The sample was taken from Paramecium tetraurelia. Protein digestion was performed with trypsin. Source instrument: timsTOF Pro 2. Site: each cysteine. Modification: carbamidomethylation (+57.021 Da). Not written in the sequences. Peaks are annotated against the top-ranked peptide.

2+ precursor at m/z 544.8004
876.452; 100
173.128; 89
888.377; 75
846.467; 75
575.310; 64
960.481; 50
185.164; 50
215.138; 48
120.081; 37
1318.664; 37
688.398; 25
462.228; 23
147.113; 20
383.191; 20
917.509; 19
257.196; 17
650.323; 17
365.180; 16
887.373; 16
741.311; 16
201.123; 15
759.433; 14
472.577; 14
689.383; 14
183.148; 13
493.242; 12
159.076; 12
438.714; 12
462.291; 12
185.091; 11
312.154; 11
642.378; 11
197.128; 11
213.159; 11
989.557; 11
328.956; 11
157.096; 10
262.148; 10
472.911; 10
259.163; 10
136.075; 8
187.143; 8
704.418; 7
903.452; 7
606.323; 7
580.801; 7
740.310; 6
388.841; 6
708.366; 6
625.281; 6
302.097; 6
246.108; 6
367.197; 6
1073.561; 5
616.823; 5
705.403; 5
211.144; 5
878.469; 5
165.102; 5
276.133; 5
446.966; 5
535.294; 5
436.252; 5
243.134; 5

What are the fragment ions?
262.15 is y2 +SR; 462.23 is y4 +AE; 575.31 is y5 +L; 688.40 is y6 +I; 759.43 is y7 +A; 846.47 is y8 +S; 243.13 is b2 +EI; 312.15 is b3-H2O; 383.19 is b4-H2O; 215.14 is a2

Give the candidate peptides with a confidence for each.
EISAILAESR
Confidence: high
Competing matches: none found
Probable second peptide in the scan: SLFDEEGYK [z=2] - 147.11 is y1; 201.12 is b2; 367.20 is y3; 625.28 is y5; 740.31 is y6; 887.37 is y7